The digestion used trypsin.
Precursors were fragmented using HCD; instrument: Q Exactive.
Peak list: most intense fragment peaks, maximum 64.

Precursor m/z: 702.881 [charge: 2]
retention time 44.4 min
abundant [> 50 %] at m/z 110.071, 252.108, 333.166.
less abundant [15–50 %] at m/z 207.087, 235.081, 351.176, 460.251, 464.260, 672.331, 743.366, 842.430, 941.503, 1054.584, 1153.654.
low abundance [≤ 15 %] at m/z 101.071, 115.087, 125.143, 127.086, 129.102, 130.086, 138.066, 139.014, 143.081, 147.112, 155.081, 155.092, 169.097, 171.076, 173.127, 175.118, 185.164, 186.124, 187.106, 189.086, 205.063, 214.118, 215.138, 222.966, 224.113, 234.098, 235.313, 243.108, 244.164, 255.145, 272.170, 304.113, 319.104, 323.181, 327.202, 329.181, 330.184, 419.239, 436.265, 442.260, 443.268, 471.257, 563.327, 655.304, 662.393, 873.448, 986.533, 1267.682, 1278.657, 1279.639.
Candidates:
1. HNVIVVAPDTSPR | secure, 99%
Modifications: none; Molecular formula: C61H101N19O19; Measured neutral mass: 1403.747 Da; Order taken from the database: P8-D9, T10-S11
Peak labels:
m/z 175.118: y1
m/z 272.170: y2
m/z 460.251: y4
m/z 672.331: y6
m/z 743.366: y7
m/z 842.430: y8
m/z 941.503: y9
m/z 471.257: y9^2+
m/z 1054.584: y10
m/z 1153.654: y11
m/z 1267.682: y12
m/z 252.108: b2
m/z 351.176: b3
m/z 464.260: b4
m/z 563.327: b5
m/z 662.393: b6
m/z 255.145: y2-NH3
m/z 655.304: y6-NH3
m/z 234.098: b2-H2O
m/z 235.081: b2-NH3
m/z 333.166: b3-H2O
m/z 224.113: a2
m/z 323.181: a3
m/z 436.265: a4
m/z 169.097: AP internal
m/z 171.076: TS-H2O internal
m/z 186.124: NV-CO internal
m/z 189.086: TS internal
m/z 214.118: NV internal
m/z 304.113: DTS internal
m/z 327.202: NVI internal
m/z 110.071: imm H